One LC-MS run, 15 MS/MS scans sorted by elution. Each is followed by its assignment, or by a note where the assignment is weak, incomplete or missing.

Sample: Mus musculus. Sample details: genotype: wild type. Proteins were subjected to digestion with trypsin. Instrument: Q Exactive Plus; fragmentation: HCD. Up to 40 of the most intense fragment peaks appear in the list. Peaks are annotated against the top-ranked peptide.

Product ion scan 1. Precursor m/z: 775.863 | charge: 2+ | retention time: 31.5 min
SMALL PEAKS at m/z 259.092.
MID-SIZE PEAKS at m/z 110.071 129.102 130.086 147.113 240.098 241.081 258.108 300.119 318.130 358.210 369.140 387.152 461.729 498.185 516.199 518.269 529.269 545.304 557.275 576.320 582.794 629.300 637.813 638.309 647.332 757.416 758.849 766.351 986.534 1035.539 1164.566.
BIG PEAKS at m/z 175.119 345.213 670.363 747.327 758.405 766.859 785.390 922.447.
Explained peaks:
175.119	y1
557.275	y4
670.363	y5
785.390	y6
922.447	y7
461.729	y7++
1035.539	y8
518.269	y8++
1164.566	y9
582.794	y9++
259.092	b2
387.152	b3
516.199	b4
766.351	b6
637.813	y10-H2O++
638.309	y10-NH3++
241.081	b2-H2O
369.140	b3-H2O
498.185	b4-H2O
766.859	precursor-H2O++
240.098	internal EQ-H2O
258.108	internal EQ
110.071	imm H
Peptide candidates: {"EEQELHDIH[+57.0215]STR": "70%"}

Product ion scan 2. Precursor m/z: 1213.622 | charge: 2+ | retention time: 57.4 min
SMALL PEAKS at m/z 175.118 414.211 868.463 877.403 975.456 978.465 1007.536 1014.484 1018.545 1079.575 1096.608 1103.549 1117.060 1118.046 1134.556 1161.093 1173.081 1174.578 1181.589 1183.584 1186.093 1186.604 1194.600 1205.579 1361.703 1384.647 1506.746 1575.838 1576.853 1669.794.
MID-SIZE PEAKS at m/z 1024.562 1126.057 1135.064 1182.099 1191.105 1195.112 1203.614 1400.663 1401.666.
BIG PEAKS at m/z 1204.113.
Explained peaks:
175.118	y1
1024.562	y9
1134.556	y21++
414.211	b3
1014.484	b9
1400.663	b13
1007.536	y9-NH3
868.463	y16-H2O++
1126.057	y21-NH3++
1203.614	precursor-H2O++
1135.064	y21++ 13C
1204.113	precursor-H2O++ 13C
1401.666	b13 13C
Peptide candidates: {"RQEGAETLELSADGRPVTTHTR picked at isotope +2": "60%"}

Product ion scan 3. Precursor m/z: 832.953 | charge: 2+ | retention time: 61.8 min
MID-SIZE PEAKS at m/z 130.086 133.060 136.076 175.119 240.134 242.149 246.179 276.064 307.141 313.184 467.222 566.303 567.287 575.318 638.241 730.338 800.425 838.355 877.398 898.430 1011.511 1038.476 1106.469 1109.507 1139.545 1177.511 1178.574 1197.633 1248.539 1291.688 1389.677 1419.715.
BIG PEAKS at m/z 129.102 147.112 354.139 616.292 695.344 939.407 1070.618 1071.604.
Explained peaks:
147.112	y1
246.179	y2
1071.604	y10
242.149	b2
1178.574	b11
1419.715	b13
129.102	y1-H2O
130.086	y1-NH3
Peptide candidates: {"LQQSHPLSASQ[+0.9840]IQVK": "45%", "LQQ[+0.9840]SHPLSASQIQVK": "30%", "LQQSHPLSASQIQ[+0.9840]VK": "5%"}
Too few site-determining ions to place the modification firmly.

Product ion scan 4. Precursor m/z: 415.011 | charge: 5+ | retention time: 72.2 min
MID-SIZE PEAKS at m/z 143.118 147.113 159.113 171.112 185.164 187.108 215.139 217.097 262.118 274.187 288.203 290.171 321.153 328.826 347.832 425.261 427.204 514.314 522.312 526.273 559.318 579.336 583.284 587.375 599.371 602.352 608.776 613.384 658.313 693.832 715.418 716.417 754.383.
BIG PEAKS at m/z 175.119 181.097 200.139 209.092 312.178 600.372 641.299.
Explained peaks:
175.119	y1
288.203	y2
425.261	y3
522.312	y4
608.776	b9++
658.313	b10++
693.832	b11++
Peptide candidates: {"HEEH[+57.0215]ERPPFVAYPHLR": "15%", "H[+57.0215]EEHERPPFVAYPHLR": "15%", "[+57.0215]-HEEHERPPFVAYPHLR": "5%"}
Too few site-determining ions to place the modification firmly.

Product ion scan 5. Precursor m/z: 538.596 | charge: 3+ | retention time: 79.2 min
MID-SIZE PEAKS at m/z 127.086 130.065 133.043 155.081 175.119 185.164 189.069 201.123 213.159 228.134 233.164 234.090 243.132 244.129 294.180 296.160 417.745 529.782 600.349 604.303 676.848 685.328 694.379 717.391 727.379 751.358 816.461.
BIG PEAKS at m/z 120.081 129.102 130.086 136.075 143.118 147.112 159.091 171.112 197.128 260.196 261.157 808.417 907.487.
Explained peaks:
147.112	y1
260.196	y2
600.349	y5
676.848	y12++
727.379	y13++
129.102	y1-H2O
130.086	y1-NH3
133.043	a1
234.090	a2
159.091	imm W
Peptide candidates: {"C[+57.0215]TTDH[+57.0215]ISAAGPWLK": "25%", "[+57.0215]-C[+57.0215]TTDHISAAGPWLK": "10%"}
Too few site-determining ions to place the modification firmly.

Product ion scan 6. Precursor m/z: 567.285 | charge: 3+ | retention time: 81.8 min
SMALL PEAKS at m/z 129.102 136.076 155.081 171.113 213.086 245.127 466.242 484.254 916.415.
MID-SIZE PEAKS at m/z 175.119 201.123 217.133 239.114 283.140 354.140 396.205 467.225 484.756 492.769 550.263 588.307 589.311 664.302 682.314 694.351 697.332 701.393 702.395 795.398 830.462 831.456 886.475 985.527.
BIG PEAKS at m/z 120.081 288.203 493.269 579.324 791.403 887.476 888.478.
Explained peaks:
175.119	y1
466.242	y3
579.324	y4
694.351	y5
791.403	y6
396.205	y6++
239.114	b2
354.140	b3
467.225	b4
682.314	b6
795.398	b7
550.263	b5-H2O
664.302	b6-H2O
136.076	imm Y
Peptide candidates: {"THN[+0.9840]LTNLNPDLQYR": "99%"}
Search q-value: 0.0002
Source protein: Neural cell adhesion molecule L1 (L1cam, P11627)
Organism: Mus musculus
Residues the ladder does not order: T1-H2, T5-N6, Q12-Y13

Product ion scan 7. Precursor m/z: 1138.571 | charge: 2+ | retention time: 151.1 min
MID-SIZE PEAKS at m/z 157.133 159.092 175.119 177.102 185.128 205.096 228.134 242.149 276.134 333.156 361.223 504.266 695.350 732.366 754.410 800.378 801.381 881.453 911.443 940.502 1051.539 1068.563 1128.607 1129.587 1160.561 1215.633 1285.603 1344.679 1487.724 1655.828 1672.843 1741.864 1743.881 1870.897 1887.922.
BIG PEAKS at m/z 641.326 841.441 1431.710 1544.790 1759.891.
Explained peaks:
504.266	y4
641.326	y5
754.410	y6
841.441	y7
940.502	y8
1068.563	y9
1215.633	y10
1344.679	y11
1431.710	y12
1544.790	y13
1672.843	y14
1759.891	y15
185.128	b2
242.149	b3
732.366	b7
1887.922	b17
1051.539	y9-NH3
1655.828	y14-NH3
1741.864	y15-H2O
1870.897	b17-NH3
157.133	a2
177.102	internal GF-CO
205.096	internal GF
228.134	internal QV
276.134	internal FQ
333.156	internal GFQ
Peptide candidates: {"AIGFQSQLSEFQVSLHDLEK": "90%"}
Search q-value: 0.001
Source protein: Nuclease EXOG, mitochondrial (Exog, Q8C163)
Organism: Mus musculus
Residues the ladder does not order: A1-I2, F4-Q5, L18-K20

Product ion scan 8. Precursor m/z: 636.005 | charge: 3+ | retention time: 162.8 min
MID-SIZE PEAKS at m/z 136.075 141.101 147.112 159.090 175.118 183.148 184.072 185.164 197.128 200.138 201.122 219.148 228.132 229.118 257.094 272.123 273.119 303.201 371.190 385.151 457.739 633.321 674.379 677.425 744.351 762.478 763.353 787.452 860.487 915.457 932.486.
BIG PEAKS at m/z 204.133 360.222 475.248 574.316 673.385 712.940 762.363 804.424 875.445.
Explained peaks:
204.133	y1
303.201	y2
360.222	y3
475.248	y4
574.316	y5
673.385	y6
804.424	y7
932.486	y8
633.321	b6
762.363	b7
875.445	b8
915.457	y8-NH3
457.739	y8-H2O++
744.351	b7-H2O
200.138	internal VQ-CO
201.122	internal EV-CO
228.132	internal VQ
229.118	internal EV
272.123	internal VDG
371.190	internal VVDG
Peptide candidates: {"LGFSEVELVQMVVDGVK[+57.0215]": "70%"}

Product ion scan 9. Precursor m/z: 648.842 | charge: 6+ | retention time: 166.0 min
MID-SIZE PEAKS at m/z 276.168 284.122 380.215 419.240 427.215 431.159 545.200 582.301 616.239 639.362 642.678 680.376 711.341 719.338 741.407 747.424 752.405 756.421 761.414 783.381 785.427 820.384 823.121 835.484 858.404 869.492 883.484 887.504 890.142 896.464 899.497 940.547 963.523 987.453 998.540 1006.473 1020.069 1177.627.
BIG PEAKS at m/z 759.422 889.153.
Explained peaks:
759.422	y7
380.215	y7++
963.523	y16++
642.678	y16+++
1020.069	y17++
680.376	y17+++
1177.627	y20++
785.427	y20+++
823.121	y21+++
889.153	y23+++
431.159	b4
741.407	y7-H2O
998.540	y9-NH3
276.168	internal FK
284.122	internal PDA
427.215	internal PTID
545.200	internal PDAM[+15.9949]N
616.239	internal PDAM[+15.9949]NA
Peptide candidates: {"MSPDAM[+15.9949]NALFKPTIDSIIEHLRDLFQKPEVSTVK picked at isotope +1": "50%"}

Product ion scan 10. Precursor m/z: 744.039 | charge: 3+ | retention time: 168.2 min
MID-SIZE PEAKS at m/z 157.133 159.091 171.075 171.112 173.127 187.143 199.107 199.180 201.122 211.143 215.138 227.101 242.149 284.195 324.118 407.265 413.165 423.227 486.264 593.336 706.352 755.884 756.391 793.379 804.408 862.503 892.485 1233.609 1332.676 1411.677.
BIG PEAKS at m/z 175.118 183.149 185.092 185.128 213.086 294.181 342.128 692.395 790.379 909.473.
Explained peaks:
294.181	y2
407.265	y3
692.395	y6
862.503	y8
1233.609	y11
1332.676	y12
804.408	y14++
909.473	y16++
213.086	b2
342.128	b3
413.165	b4
324.118	b3-H2O
185.092	a2
171.112	internal VA
183.149	internal PI-CO
199.107	internal PE-CO
211.143	internal PI
227.101	internal PE
284.195	internal IVA
Peptide candidates: {"DPEAPIFQVADYGIVADLFK with a sodium ion in place of a proton (+21.982 Da); the site is not settled": "90%"}
Source protein: Electron transfer flavoprotein subunit alpha, mitochondrial (Etfa, Q99LC5)
Organism: Mus musculus

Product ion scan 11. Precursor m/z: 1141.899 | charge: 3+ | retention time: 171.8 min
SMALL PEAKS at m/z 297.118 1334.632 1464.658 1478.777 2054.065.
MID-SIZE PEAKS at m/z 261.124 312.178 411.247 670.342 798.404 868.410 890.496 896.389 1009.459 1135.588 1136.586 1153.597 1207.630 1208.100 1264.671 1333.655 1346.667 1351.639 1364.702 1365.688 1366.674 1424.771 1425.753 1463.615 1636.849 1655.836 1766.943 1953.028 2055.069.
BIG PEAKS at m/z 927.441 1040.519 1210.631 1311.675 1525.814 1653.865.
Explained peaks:
312.178	y2
411.247	y3
670.342	y5
798.404	y6
927.441	y7
1040.519	y8
1153.597	y9
1210.631	y10
1311.675	y11
1424.771	y12
1525.814	y13
1653.865	y14
1766.943	y15
1953.028	y16
2054.065	y17
1207.630	y20++
261.124	b2
896.389	b7
1009.459	b8
1135.588	y9-H2O
1136.586	y9-NH3
1636.849	y14-NH3
2055.069	y17 13C
Peptide candidates: {"IM[+15.9949]NTEQYIQTMTWLQTLTGLLEQMQVHR picked at isotope +1": "65%", "IM[+15.9949]NTEQYIQ[+0.9840]TMTWLQTLTGLLEQMQVHR": "30%"}
A deamidated peptide is hard to tell from a heavier isotope of the unmodified one.

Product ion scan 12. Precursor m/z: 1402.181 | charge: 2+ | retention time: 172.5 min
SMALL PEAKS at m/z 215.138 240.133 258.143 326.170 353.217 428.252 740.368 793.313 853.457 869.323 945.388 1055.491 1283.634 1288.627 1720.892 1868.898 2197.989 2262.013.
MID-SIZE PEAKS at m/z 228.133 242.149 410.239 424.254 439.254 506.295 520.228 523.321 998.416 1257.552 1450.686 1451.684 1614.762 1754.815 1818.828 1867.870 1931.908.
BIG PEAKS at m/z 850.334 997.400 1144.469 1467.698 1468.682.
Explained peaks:
520.228	y4
793.313	y7
850.334	y8
997.400	y9
1144.469	y10
1257.552	y11
1467.698	y13
1614.762	y14
1818.828	y16
1931.908	y17
2262.013	y20
228.133	b3
428.252	b5
258.143	y2-H2O
1450.686	y13-NH3
1754.815	y16-CH4SO
410.239	b5-H2O
523.321	b6-H2O
740.368	b8-H2O
853.457	b9-H2O
215.138	internal TI
1451.684	y13-NH3 13C
Peptide candidates: {"AVGVTIGC[+57.0215]ILGM[+15.9949]FPLIFFGGSEEDEK picked at isotope +1": "90%"}
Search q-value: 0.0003
Source protein: Transmembrane protein 65 (Tmem65, Q4VAE3)
Organism: Mus musculus
Residues the ladder does not order: A1-G3, V4-T5, G7-I9, G11-M12, P14-L15, G20-E22, E23-K26

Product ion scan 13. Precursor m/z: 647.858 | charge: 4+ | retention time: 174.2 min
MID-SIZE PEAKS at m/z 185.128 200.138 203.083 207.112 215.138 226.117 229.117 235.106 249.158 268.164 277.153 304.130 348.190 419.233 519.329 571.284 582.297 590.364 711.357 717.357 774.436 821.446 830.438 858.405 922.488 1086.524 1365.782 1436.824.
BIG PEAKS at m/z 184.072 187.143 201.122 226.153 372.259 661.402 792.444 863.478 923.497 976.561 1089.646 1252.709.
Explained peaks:
372.259	y3
519.329	y4
590.364	y5
661.402	y6
792.444	y7
863.478	y8
976.561	y9
1089.646	y10
1252.709	y11
1365.782	y12
1436.824	y13
304.130	b3
571.284	b6-H2O
185.128	internal AL
187.143	internal LT-CO
203.083	internal MA
207.112	internal AY-CO
215.138	internal LT
226.153	internal PK
235.106	internal AY
249.158	internal IY-CO
277.153	internal IY
348.190	internal YAI
Peptide candidates: {"ATMALTLGGTAYAIYLLAMAAFPKK picked at isotope +1": "99%"}
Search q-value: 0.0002
Source protein: Cytochrome c oxidase subunit 7A2, mitochondrial (Cox7a2, P48771)
Organism: Mus musculus
Residues the ladder does not order: A1-M3, A4-Y12, P23-K25

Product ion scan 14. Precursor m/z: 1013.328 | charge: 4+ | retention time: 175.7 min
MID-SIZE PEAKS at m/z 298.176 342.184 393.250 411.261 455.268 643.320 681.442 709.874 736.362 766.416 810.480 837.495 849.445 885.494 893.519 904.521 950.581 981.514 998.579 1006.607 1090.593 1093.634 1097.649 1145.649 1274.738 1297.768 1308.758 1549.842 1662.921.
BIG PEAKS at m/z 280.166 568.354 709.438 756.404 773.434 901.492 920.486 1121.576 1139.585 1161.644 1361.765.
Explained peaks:
773.434	y7
901.492	y8
1161.644	y10
1274.738	y11
1361.765	y12
643.320	b6
756.404	b7
981.514	b9
1139.585	b11
1549.842	b15
1662.921	b16
709.438	y7-CH4SO
837.495	y8-CH4SO
950.581	y9-CH4SO
1097.649	y10-CH4SO
1297.768	y23-NH3++
1121.576	b11-H2O
709.874	b14-H2O++
766.416	b15-H2O++
280.166	internal PIS-H2O
298.176	internal PIS
342.184	internal IPM
411.261	internal PISL
455.268	internal LIPM
568.354	internal PMLII
Peptide candidates: {"SSLAHFLPQGTPISLIPMLIIIETISLFIQPM[+15.9949]ALAVR picked at isotope +3": "90%"}
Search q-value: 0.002
Residues the ladder does not order: S1-F6, P8-Q9, G10-T11, P12-L15, P17-I25, F28-I29, P31-R37

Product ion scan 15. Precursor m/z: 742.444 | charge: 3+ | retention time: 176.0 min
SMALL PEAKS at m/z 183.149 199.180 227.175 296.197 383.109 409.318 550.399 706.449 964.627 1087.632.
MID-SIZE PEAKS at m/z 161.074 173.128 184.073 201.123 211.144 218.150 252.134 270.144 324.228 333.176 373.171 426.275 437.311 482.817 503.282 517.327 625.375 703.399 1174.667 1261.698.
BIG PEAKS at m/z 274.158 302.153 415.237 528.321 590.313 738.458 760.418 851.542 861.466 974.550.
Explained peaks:
218.150	y2
333.176	y3
503.282	y5
590.313	y6
703.399	y7
760.418	y8
861.466	y9
974.550	y10
1087.632	y11
1174.667	y12
1261.698	y13
302.153	b2
415.237	b3
528.321	b4
625.375	b5
738.458	b6
851.542	b7
964.627	b8
201.123	y2-NH3
161.074	a1
274.158	a2
183.149	internal LP-CO
199.180	internal LI-CO
211.144	internal LP
227.175	internal LI
324.228	internal ILP
373.171	internal SGLD
437.311	internal LILP
Peptide candidates: {"[+57.0215]-MLILPLIISSLITGLSGLDAK": "70%"}